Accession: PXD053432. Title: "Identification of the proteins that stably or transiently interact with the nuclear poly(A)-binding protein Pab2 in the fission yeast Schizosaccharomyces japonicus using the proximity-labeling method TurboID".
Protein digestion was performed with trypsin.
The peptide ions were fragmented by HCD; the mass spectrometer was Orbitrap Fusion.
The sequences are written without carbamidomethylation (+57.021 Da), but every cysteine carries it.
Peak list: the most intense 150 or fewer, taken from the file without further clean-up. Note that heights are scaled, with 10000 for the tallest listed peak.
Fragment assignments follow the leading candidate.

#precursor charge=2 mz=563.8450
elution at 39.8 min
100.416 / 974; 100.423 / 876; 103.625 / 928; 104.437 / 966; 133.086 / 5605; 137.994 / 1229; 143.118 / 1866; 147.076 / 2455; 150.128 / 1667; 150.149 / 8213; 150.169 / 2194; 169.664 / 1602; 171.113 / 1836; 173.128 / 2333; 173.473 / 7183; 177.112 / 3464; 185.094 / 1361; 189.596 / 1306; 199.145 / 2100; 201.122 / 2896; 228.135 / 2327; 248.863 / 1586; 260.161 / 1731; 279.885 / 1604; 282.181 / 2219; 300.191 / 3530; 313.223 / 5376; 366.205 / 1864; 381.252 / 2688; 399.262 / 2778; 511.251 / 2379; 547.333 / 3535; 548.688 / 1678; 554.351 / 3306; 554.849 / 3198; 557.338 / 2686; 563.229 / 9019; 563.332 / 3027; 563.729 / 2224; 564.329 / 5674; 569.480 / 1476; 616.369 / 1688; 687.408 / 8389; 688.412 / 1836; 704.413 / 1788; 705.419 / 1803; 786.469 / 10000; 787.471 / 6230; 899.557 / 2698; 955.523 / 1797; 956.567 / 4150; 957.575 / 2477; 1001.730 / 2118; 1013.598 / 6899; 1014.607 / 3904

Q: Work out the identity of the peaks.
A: y5 (616.369), y6 (687.408), y7 (786.469), y8 (899.557), y9 (956.567), y10 (1013.598), b2 (171.113), b3 (228.135), a2 (143.118), y6+i (688.412), y7+i (787.471), y9+i (957.575), y10+i (1014.607)

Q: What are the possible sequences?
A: IGGIVAQEVLK
Reliability: confident
Other contenders: none

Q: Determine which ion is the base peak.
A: The identity of the m/z 786.469 peak is y7: the last 7 residues (VAQEVLK), charge 1+.

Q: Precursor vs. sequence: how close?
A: The theoretical m/z is 563.8452, which gives an error of -0.3 ppm.